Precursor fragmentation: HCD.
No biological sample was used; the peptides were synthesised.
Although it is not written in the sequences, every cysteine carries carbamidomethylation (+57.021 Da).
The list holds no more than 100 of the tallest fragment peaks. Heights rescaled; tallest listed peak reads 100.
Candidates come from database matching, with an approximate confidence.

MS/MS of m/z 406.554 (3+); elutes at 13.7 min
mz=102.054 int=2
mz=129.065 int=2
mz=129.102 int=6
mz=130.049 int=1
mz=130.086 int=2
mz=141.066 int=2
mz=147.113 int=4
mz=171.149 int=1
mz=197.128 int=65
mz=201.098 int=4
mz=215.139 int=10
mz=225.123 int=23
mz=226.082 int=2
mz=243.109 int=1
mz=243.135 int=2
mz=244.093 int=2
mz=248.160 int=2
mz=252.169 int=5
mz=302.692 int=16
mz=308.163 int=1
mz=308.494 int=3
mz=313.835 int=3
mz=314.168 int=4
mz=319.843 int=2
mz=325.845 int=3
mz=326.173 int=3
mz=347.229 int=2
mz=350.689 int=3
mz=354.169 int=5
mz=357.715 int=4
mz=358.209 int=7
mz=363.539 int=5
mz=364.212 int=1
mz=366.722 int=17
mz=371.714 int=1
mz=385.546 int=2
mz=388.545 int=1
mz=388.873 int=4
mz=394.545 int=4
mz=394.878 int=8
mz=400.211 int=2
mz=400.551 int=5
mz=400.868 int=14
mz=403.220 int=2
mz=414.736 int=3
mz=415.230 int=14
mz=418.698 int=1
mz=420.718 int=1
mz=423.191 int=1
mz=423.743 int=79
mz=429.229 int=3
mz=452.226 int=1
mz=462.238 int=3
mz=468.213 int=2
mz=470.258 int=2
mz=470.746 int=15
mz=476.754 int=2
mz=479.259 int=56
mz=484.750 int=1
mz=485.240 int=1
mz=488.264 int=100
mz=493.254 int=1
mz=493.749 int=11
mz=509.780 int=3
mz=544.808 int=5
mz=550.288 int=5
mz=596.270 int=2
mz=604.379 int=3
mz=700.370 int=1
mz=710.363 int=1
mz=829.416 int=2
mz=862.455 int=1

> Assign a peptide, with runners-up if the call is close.
ELENQTRVTK (confidence 99%)

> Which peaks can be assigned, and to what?
488.26 (y(8)++) | 423.74 (y(7)++) | 479.26 (y(8)-H2O++) | 225.12 (b(2)-H2O+) | 366.72 (y(6)++) | 302.69 (y(5)++) | 415.23 (y(7)-NH3++) | 215.14 (a(2)+) | 358.21 (y(6)-NH3++) | 129.10 (y(1)-H2O+) | 544.81 (y(9)++) | 400.55 (precursor-H2O+++) | 252.17 (y(4)++) | 354.17 (b(3)-H2O+) | 363.54 (y(9)+++) | 147.11 (y(1)+) | 357.72 (y(6)-H2O++) | 414.74 (y(7)-H2O++) | 325.85 (y(8)+++) | 604.38 (y(5)+) | 248.16 (y(2)+) | 243.14 (b(2)+) | 347.23 (y(3)+) | 226.08 (EN-H2O internal) | 130.09 (y(1)-NH3+) | 102.05 (a(1)+) | 596.27 (b(5)-H2O+) | 244.09 (EN internal) | 468.21 (b(4)-H2O+) | 243.11 (NQ internal)